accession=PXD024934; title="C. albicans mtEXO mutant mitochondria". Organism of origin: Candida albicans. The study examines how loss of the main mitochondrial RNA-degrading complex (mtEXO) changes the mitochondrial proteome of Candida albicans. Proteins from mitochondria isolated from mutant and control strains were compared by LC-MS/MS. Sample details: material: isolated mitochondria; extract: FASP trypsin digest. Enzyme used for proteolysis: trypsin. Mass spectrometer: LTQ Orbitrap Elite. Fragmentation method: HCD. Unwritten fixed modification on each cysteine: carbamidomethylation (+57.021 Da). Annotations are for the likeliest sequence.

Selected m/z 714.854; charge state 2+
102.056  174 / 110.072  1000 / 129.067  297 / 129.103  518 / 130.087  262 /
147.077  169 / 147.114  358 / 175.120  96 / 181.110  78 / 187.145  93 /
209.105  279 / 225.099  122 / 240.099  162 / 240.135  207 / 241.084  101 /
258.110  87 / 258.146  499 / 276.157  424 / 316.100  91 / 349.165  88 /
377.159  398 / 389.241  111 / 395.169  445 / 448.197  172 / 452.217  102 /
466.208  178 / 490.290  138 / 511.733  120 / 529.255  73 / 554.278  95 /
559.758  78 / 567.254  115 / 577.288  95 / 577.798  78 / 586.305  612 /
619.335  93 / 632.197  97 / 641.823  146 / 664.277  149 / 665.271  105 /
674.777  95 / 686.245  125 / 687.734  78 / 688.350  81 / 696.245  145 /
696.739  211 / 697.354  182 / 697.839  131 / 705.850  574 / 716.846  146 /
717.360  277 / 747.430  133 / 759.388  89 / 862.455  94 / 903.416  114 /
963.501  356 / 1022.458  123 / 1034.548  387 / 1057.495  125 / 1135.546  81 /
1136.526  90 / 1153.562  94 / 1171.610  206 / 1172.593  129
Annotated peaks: 147.11 y1 | 276.16 y2 | 389.24 y3 | 490.29 y4 | 619.34 y5 | 747.43 y6 | 862.46 y7 | 963.50 y8 | 1034.55 y9 | 1171.61 y10 | 586.31 y10²⁺ | 258.11 b2 | 395.17 b3 | 466.21 b4 | 567.25 b5 | 1153.56 b10 | 577.29 b10²⁺ | 129.10 y1-H2O | 130.09 y1-NH3 | 258.15 y2-H2O | 577.80 y10-NH3²⁺ | 641.82 y11-NH3²⁺ | 240.10 b2-H2O | 241.08 b2-NH3 | 377.16 b3-H2O | 448.20 b4-H2O | 664.28 b6-H2O | 1022.46 b9-H2O | 511.73 b9-H2O²⁺ | 1135.55 b10-H2O | 1136.53 b10-NH3 | 102.06 a1 | 705.85 precursor-H2O²⁺ | 181.11 int(HA-CO) | 209.11 int(HA) | 110.07 H immonium
Best candidate: EQHATDKETIEK
Probability: 0.99
Mods: none
Chemical formula: C59H97N17O24
Calculated mass: 1427.6892 Da
Bonds covered: 10 of 11
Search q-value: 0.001
From protein: Slk19p (KER1, Q5ADT0)
Specificity: one end was not made by the enzyme